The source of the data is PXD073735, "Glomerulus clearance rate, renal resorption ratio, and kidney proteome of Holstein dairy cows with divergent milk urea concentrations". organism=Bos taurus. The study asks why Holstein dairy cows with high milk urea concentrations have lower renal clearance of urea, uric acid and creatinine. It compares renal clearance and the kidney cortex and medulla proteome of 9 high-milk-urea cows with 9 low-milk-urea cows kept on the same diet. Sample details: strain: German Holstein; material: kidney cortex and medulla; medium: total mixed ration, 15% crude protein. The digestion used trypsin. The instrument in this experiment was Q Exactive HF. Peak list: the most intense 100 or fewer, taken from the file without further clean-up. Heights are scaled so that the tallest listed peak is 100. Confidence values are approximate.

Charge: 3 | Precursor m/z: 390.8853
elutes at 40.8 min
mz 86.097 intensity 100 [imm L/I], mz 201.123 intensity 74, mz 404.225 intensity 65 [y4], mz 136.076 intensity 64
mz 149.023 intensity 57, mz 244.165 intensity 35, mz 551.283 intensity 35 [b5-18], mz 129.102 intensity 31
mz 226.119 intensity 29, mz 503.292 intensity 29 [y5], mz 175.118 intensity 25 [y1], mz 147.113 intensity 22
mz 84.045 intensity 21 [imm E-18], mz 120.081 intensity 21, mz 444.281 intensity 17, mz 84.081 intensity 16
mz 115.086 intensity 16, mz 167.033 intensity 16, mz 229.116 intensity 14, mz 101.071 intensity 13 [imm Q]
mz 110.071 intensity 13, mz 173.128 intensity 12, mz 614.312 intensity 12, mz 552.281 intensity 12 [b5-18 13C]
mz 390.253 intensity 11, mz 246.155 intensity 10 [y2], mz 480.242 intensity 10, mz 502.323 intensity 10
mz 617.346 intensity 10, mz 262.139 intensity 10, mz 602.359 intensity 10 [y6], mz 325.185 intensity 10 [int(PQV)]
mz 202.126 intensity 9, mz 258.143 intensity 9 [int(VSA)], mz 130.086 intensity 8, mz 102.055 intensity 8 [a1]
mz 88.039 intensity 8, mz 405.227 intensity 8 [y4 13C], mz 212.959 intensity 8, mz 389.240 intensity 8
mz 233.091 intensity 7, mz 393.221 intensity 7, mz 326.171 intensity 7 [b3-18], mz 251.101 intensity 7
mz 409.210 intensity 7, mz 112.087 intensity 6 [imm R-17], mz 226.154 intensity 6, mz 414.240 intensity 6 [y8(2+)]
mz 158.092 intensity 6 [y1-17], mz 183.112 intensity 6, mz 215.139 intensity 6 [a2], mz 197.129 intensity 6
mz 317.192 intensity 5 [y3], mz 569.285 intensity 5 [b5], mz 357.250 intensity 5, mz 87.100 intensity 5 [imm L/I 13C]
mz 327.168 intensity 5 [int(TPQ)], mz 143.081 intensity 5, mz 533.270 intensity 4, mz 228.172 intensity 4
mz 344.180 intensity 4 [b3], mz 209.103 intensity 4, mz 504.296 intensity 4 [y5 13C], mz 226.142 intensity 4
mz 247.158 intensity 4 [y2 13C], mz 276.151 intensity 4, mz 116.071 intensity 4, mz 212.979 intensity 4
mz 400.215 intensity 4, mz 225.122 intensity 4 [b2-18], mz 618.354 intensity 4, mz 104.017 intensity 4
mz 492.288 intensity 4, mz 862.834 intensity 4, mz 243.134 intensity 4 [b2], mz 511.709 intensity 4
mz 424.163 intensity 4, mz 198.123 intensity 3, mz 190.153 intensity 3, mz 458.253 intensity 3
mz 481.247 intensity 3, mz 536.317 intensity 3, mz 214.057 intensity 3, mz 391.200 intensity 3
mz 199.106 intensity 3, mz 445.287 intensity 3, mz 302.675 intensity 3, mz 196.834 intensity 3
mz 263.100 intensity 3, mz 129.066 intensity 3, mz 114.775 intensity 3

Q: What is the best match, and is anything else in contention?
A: ELTPQVVSAAR (90%)
Probably mixed in: VKGDVDISLPK [z=3] - 147.113 y1 | 228.172 b2 | 244.165 y2 | 357.250 y3 | 400.215 b4 | 444.281 y4 | 614.312 b6